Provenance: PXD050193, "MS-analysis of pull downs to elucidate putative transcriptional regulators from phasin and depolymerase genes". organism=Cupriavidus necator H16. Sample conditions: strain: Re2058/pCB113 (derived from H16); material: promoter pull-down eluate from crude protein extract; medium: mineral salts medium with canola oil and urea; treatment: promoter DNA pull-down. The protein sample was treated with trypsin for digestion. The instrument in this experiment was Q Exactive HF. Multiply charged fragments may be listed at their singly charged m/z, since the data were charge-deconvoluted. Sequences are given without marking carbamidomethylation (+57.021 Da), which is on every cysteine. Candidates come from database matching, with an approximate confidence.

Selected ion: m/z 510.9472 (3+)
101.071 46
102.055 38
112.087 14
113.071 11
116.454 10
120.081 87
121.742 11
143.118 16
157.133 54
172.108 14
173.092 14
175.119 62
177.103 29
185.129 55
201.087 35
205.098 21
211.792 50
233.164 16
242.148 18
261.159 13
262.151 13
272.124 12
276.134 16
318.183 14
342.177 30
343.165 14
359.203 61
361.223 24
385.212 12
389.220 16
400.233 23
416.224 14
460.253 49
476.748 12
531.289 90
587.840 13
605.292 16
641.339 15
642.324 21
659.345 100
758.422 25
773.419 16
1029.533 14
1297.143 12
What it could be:
  LAGFLAEAVQATPSR: 99%
Modifications: none | Elemental formula: C68H111N19O21 | Monoisotopic mass: 1529.8202 Da | Precursor mass error: -0.3 ppm | Share of listed intensity explained: 82% | Backbone bonds with an ion: 11 of 14 | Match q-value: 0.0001 | From protein: UvrABC system protein A (uvrA2, Q0K0W6) | Protein's organism: Cupriavidus necator
Labelled peaks: 101.071 is imm Q | 102.055 is imm E | 112.087 is imm R-NH3 | 120.081 is imm F | 157.133 is a2 | 173.092 is int AT | 175.119 is y1 | 177.103 is int GF-CO | 185.129 is b2 | 201.087 is int AE | 205.098 is int GF | 233.164 is int FL-CO | 242.148 is b3 | 261.159 is int FL | 262.151 is y2 | 272.124 is int AEA | 276.134 is int AGF | 318.183 is int GFL | 342.177 is y3-NH3 | 359.203 is y3 | 361.223 is a4 | 389.220 is b4 | 460.253 is y4 | 531.289 is y5 | 641.339 is y6-H2O | 642.324 is y6-NH3 | 659.345 is y6 | 758.422 is y7 | 773.419 is b8 | 1029.533 is y10